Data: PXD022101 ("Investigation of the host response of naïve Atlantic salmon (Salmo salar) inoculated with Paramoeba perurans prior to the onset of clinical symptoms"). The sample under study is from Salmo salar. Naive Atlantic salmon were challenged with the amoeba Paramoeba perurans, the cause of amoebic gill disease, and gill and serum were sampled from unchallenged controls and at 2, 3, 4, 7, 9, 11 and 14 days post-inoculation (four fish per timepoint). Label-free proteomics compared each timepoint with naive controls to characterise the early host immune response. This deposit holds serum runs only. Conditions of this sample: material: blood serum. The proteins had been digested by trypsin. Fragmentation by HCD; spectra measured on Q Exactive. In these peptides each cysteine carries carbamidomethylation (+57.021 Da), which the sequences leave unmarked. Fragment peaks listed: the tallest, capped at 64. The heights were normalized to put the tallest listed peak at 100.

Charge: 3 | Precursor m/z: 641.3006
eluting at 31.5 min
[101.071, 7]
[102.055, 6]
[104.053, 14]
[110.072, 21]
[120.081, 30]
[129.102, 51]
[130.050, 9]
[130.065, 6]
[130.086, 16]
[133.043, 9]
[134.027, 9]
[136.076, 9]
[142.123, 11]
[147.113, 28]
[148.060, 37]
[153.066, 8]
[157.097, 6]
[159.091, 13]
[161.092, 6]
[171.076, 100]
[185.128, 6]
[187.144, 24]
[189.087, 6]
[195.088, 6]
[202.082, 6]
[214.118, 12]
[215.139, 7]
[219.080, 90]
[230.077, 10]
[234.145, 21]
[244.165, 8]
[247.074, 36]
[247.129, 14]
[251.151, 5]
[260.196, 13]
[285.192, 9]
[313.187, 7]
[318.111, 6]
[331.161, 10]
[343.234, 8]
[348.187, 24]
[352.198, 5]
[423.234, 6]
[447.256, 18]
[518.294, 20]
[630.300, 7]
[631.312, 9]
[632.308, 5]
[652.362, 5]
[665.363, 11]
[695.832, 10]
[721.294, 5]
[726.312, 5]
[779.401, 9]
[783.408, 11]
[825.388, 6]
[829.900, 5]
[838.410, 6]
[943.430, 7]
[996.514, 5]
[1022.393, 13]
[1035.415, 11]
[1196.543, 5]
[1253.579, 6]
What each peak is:
  147.113 y(1)
  234.145 y(2)
  348.187 y(3)
  447.256 y(4)
  518.294 y(5)
  665.363 y(6)
  779.401 y(7)
  1253.579 y(12)
  695.832 y(13) 2+
  838.410 y(16) 2+
  247.074 b(2)
  318.111 b(3)
  726.312 b(7)
  825.388 b(8)
  129.102 y(1)-H2O
  130.086 y(1)-NH3
  331.161 y(3)-NH3
  829.900 y(16)-NH3 2+
  219.080 a(2)
  157.097 int. GV
  187.144 int. TL-CO
  195.088 int. HG
  202.082 int. NS
  214.118 int. VN
  215.139 int. TL
  251.151 int. LH
  352.198 int. TLH
  423.234 int. ATLH
  104.053 imm M
  110.072 imm H
  120.081 imm F
  133.043 imm C(cam)
Leading candidate: DMATLHGVCGTNFAVNSK (0.99)
Molecular formula: C80H128N24O27S2 | Monoisotopic mass: 1920.8822 Da | Bonds covered: 13 of 17 | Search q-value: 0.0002 | Order taken from the database: D1-M2, T4-L5, C9-T11